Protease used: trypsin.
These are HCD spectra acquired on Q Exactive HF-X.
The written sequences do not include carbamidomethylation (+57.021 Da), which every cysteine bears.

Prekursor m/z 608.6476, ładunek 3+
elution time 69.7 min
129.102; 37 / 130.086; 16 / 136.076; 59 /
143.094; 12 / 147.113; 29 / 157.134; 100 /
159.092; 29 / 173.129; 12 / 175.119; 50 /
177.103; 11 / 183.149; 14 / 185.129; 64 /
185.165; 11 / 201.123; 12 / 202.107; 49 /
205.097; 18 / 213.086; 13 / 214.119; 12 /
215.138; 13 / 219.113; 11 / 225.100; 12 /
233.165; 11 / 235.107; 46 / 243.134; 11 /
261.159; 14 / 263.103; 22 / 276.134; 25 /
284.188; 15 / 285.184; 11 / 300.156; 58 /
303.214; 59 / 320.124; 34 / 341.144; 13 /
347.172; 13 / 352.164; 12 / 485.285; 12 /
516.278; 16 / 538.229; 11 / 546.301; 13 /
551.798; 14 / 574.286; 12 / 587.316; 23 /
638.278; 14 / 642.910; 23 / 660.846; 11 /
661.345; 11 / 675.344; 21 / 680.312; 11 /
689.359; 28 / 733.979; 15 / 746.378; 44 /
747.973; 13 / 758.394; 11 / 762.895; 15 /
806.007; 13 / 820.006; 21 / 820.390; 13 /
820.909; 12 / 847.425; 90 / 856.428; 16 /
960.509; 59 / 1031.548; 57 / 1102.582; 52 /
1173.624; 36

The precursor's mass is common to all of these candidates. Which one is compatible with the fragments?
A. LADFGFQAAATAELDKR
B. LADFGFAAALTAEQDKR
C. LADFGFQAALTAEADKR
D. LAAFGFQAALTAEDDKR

Option B. Matches (b and y ions) = 9 for A, 18 for B, 9 for C and 3 for D.

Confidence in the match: 0.99
Fragment matches: 157.13 -> a2; 847.43 -> y7; 185.13 -> b2; 303.21 -> y2; 960.51 -> y8; 300.16 -> b3; 1031.55 -> y9; 1102.58 -> y10; 175.12 -> y1; 235.11 -> internal DF-CO; 746.38 -> y6; 1173.62 -> y11; 320.12 -> internal DFG; 689.36 -> y13^2+; 276.13 -> internal GFA; 587.32 -> y11^2+; 263.10 -> internal DF; 675.34 -> y5; 205.10 -> internal FG; 516.28 -> y9^2+; 762.90 -> y14^2+; 551.80 -> y10^2+; 546.30 -> y4; 347.17 -> internal GFAA; 215.14 -> internal LT; 352.16 -> internal FGF; 214.12 -> internal AAA; 661.35 -> y12^2+ M+1; 177.10 -> internal FG-CO; 219.11 -> internal FA; 660.85 -> y12^2+